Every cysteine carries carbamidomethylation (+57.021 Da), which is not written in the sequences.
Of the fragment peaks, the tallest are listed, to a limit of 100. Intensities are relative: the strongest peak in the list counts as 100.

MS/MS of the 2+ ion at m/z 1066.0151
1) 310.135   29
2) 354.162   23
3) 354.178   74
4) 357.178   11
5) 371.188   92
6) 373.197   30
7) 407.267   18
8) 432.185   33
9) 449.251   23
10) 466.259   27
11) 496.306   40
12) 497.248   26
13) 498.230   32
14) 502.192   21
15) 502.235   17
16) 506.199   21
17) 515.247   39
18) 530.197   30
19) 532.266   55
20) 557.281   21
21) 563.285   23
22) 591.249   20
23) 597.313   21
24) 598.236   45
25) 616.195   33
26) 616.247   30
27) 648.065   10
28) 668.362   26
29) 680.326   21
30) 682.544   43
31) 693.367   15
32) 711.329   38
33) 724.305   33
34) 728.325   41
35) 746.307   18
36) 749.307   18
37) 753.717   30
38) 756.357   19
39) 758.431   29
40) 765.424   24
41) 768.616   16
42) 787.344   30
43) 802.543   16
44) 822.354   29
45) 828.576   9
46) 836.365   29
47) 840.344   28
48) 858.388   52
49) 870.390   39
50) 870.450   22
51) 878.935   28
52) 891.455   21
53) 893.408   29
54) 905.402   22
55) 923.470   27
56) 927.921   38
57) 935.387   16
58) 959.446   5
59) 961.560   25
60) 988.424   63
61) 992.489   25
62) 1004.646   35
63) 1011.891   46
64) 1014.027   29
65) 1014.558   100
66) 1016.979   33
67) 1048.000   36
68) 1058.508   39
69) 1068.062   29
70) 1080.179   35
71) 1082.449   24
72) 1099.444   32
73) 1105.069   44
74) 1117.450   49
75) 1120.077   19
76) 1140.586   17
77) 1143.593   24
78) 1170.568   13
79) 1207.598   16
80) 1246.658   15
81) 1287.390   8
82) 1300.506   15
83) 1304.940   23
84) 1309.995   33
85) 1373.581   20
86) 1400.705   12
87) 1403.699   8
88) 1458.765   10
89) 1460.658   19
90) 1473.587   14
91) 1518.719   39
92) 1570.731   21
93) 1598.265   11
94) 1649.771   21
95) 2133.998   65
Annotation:
354.162,b3-17
371.188,b3
466.259,b4-18
515.247,y5-17
532.266,y5
563.285,y10-18^2
711.329,b6-17
758.431,y7
840.344,b7-17
988.424,b8
992.489,y17-18^2
1014.558,y9
1099.444,b9-18
1117.450,b9
1143.593,y10
1373.581,b11
1403.699,y12
1518.719,y13
Best hit: ELQLEDEMEQQLLNAEAK
Reliability: 0.90
Mods: none
Share of listed intensity explained: 26%
Bonds covered: 7 of 17
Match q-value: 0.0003
Species: Mus musculus
Observed mass: 2130.016 Da
Order not shown by the fragments: E1-Q3, L4-E5, E7-M8, N14-K18

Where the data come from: Source species: Mus musculus. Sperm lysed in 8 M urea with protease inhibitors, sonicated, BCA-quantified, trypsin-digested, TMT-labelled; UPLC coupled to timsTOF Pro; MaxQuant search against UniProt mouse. Sample details: material: sperm from caudal epididymis; time: 8 weeks old; multiplexed genotypes: Tmem232 knockout and wild type. Protein digestion was performed with trypsin. For these measurements the instrument was timsTOF Pro. Fragments with a clear isotope pattern were recalculated as singly charged ions.